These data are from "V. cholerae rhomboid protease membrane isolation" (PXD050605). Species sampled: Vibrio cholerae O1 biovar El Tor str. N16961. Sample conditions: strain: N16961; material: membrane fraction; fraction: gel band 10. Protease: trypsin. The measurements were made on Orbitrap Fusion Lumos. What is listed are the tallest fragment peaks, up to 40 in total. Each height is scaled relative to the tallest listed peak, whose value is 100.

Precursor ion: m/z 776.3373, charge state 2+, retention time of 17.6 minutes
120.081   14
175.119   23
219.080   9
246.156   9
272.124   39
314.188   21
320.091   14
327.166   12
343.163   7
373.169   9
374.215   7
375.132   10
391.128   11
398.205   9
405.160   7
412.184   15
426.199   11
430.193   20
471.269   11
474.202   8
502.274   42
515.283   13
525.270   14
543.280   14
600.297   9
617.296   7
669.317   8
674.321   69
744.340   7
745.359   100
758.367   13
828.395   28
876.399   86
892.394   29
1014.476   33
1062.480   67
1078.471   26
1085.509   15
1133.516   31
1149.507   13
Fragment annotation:
175.12 → y1
219.08 → internal M(+15.99)A
246.16 → y2
272.12 → b3
374.22 → y3
375.13 → internal GDMA
391.13 → internal M(+15.99)AGD
405.16 → internal AWM(+15.99)
474.20 → b5
502.27 → y4
617.30 → y5
674.32 → y6
744.34 → prec-64^2
745.36 → y7
828.40 → y8-64
892.39 → y8
1014.48 → y9-64
1078.47 → y9
1085.51 → y10-64
1149.51 → y10
Assignment: VGDMAWM(+15.99)AGDQQAR
Match confidence: fair
Close rivals: VGDM(+15.99)AWMAGDQQAR (speculative)
Positional isomers that this scan does not fully resolve.
Measured neutral mass: 1550.660 Da